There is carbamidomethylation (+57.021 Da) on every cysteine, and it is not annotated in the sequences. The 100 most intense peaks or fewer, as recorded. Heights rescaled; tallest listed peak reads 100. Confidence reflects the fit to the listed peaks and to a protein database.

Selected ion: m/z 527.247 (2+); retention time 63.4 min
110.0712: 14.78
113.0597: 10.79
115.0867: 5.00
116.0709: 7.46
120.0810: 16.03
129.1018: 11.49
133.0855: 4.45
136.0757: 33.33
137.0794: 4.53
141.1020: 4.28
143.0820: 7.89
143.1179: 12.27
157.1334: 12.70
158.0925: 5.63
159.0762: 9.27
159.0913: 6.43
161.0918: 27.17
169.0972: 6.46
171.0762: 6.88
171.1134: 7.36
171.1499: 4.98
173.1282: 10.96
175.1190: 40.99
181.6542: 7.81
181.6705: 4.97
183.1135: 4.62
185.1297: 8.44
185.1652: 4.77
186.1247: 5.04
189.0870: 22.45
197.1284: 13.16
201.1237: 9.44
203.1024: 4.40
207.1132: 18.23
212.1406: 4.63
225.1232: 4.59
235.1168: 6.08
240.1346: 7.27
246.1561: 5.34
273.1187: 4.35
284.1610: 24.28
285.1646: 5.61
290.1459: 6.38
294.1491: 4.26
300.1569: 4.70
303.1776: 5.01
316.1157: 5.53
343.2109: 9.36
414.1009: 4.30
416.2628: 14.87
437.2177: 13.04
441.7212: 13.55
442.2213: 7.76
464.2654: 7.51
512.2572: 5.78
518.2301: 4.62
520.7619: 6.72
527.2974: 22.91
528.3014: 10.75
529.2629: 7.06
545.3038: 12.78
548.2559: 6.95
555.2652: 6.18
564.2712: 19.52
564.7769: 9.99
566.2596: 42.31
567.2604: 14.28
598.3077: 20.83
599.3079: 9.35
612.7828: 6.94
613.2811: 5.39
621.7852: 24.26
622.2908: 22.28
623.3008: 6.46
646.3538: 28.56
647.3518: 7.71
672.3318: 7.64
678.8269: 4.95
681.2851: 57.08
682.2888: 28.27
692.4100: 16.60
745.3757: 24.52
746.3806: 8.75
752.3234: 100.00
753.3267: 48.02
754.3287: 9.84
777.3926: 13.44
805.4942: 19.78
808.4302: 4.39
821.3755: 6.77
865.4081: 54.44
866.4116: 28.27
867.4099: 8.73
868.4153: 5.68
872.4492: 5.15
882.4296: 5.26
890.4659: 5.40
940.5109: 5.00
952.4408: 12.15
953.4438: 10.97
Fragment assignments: 175.12 = y1, 290.15 = y2, 437.22 = y3, 566.26 = y4, 681.29 = y5, 752.32 = y6, 865.41 = y7, 952.44 = y8, 189.09 = b2, 158.09 = y1-NH3, 273.12 = y2-NH3, 171.08 = b2-H2O, 284.16 = b3-H2O, 161.09 = a2, 300.16 = LAD internal, 316.12 = ADE internal, 120.08 = immonium F, 285.16 = b3-H2O isotope, 567.26 = y4 isotope, 682.29 = y5 isotope, 753.33 = y6 isotope, 754.33 = y6 2nd isotope, 866.41 = y7 isotope, 867.41 = y7 2nd isotope, 868.42 = y7 3rd isotope, 953.44 = y8 isotope
Likeliest peptide: TSLADEFDR (0.99)
Chemical formula: C44H68N12O18 | Intensity explained: 45% | Bonds covered: 8 of 8 | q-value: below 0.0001 | Organism: Mycobacterium tuberculosis | Precursor neutral mass: 1052.479 Da
Likely also present: VAGKPAPALMTEAVAR (3+, m/z 527.96): 171.11 = b2, 246.16 = y2, 416.26 = y4, 545.30 = y5, 646.35 = y6, 692.41 = b8, 777.39 = y7, 805.49 = b9

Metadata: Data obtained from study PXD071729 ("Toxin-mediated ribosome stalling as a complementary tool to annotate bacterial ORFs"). In terms of species, the sample is from Mycobacterium tuberculosis H37Rv. Cultures induced with anhydrotetracycline 36 h, labelled with azidohomoalanine 12 h; newly synthesized proteins captured on alkyne click-chemistry resin, on-column trypsin digestion; label-free LC-MS/MS on Orbitrap Eclipse. enzyme=trypsin. The mass spectrometer was Orbitrap Eclipse.